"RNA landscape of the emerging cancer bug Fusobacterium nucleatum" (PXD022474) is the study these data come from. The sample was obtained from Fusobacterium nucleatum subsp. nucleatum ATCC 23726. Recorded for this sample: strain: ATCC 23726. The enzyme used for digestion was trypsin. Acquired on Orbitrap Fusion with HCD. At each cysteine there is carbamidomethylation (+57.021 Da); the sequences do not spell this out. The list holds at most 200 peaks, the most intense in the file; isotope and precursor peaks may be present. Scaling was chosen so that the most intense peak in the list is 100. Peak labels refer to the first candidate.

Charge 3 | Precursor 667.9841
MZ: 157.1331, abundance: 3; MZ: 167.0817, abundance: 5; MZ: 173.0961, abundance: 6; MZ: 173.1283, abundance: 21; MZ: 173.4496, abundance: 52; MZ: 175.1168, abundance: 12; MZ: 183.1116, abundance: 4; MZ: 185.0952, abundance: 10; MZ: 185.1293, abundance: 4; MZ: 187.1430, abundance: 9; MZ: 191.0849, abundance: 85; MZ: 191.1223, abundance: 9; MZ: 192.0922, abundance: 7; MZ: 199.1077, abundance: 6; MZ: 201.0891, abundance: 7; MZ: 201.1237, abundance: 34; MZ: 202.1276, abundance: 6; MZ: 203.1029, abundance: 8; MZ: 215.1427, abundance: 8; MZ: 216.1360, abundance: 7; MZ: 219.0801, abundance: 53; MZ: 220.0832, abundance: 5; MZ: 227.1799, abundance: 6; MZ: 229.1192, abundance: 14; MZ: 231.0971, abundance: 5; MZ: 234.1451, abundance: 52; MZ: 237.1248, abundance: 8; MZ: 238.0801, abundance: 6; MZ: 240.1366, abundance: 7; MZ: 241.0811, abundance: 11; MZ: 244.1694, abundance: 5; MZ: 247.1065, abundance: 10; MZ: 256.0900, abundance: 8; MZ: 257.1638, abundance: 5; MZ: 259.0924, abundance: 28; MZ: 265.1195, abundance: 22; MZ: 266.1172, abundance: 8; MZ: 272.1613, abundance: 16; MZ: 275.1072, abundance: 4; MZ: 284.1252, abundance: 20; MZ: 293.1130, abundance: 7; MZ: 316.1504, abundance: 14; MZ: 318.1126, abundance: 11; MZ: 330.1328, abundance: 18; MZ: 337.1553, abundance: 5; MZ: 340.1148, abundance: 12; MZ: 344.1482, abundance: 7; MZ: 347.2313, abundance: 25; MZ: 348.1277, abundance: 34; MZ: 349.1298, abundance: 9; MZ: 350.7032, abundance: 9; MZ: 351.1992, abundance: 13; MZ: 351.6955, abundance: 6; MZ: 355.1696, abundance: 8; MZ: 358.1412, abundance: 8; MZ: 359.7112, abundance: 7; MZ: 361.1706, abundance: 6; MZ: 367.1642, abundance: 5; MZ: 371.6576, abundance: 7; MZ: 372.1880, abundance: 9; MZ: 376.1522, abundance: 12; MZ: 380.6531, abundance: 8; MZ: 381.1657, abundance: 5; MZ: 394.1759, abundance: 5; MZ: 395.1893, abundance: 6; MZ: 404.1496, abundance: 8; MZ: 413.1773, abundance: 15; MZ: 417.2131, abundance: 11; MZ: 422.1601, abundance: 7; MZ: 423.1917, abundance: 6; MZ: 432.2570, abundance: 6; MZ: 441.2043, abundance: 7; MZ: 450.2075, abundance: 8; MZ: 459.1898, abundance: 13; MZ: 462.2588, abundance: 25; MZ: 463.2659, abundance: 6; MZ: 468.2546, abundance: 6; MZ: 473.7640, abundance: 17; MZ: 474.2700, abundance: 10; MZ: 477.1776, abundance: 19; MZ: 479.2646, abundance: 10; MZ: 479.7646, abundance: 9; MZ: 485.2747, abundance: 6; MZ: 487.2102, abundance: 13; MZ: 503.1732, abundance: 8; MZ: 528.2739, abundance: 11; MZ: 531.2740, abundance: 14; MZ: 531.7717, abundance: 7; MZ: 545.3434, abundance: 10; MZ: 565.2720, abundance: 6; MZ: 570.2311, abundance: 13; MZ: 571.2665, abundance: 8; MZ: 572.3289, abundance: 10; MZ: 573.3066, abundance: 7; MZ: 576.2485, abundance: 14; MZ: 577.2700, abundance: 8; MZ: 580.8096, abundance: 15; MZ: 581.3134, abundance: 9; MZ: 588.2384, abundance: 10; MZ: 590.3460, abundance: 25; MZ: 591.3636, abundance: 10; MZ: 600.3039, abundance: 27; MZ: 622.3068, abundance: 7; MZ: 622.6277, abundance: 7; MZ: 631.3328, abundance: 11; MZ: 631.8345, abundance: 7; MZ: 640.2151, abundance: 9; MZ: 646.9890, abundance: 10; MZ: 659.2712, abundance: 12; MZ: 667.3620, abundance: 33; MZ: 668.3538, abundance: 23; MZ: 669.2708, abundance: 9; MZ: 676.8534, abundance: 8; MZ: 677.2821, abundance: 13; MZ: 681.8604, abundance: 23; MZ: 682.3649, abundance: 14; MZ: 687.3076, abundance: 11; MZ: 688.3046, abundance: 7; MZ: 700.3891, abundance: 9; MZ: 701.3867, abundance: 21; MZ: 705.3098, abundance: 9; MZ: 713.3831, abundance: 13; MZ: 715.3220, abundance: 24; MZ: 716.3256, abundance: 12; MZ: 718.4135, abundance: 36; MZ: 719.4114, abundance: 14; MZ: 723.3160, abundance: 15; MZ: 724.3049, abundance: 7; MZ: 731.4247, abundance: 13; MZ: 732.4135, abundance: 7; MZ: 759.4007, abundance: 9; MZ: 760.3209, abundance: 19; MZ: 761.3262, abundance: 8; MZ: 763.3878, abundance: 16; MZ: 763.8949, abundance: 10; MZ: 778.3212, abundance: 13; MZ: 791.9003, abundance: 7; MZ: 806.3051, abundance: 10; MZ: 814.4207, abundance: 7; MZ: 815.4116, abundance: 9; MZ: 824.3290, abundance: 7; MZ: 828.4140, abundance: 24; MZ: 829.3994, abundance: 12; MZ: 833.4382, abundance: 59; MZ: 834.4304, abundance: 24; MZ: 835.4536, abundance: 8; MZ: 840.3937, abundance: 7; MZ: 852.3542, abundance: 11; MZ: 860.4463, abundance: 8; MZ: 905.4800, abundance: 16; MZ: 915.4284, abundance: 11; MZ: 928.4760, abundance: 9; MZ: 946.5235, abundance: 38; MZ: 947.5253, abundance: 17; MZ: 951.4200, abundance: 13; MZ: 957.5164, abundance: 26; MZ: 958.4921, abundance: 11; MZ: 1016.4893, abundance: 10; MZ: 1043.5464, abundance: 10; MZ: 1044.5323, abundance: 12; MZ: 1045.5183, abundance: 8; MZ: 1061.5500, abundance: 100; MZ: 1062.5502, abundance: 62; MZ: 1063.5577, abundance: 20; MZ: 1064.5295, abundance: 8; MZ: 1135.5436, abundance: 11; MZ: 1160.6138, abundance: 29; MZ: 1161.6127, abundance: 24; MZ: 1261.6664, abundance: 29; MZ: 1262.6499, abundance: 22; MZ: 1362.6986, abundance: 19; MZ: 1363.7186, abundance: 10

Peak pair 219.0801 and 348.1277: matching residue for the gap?
That is a gap of 129.0476, so it matches glutamate (E) (residue mass 129.0426).

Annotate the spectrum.
234.1451,y(2)
347.2313,y(3)
462.2588,y(4)
590.3460,y(5)
718.4135,y(6)
359.7112,y(6)^2
833.4382,y(7)
946.5235,y(8)
473.7640,y(8)^2
1061.5500,y(9)
531.2740,y(9)^2
1160.6138,y(10)
580.8096,y(10)^2
1261.6664,y(11)
631.3328,y(11)^2
1362.6986,y(12)
681.8604,y(12)^2
763.3878,y(13)^2
219.0801,b(2)
348.1277,b(3)
216.1360,y(2)-H2O
572.3289,y(5)-H2O
700.3891,y(6)-H2O
701.3867,y(6)-NH3
350.7032,y(6)-H2O^2
351.1992,y(6)-NH3^2
815.4116,y(7)-H2O
1043.5464,y(9)-H2O
1044.5323,y(9)-NH3
284.1252,b(3)-CH4SO
677.2821,b(6)-CH4SO
778.3212,b(7)-CH4SO
824.3290,b(7)-H2O
191.0849,a(2)
173.1283,int. TV-CO
183.1116,int. TV-H2O
201.0891,int. AE
201.1237,int. TV
203.1029,int. TT
229.1192,int. DL
231.0971,int. EE-CO
237.1248,int. YT-CO
241.0811,int. EE-H2O
247.1065,int. YT-H2O
259.0924,int. EE
265.1195,int. YT
293.1130,int. EY
316.1504,int. TVD
330.1328,int. AEE
344.1482,int. DLD
372.1880,int. DQK
485.2747,int. LDQK
202.1276,int. TV+i
220.0832,b(2)+i
349.1298,b(3)+i
463.2659,y(4)+i
474.2700,y(8)^2+i
531.7717,y(9)^2+i
581.3134,y(10)^2+i
631.8345,y(11)^2+i
682.3649,y(12)^2+i
719.4114,y(6)+i
763.8949,y(13)^2+i
947.5253,y(8)+i
1062.5502,y(9)+i
1063.5577,y(9)+2i
1161.6127,y(10)+i

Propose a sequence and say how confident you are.
M[Oxidation]AEEYTTVDLDQKDISK 99%

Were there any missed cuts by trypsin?
missed=1; after K13.

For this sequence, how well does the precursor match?
Calc. m/z 667.9822, error +2.8 ppm.

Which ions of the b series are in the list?
b2 and b3.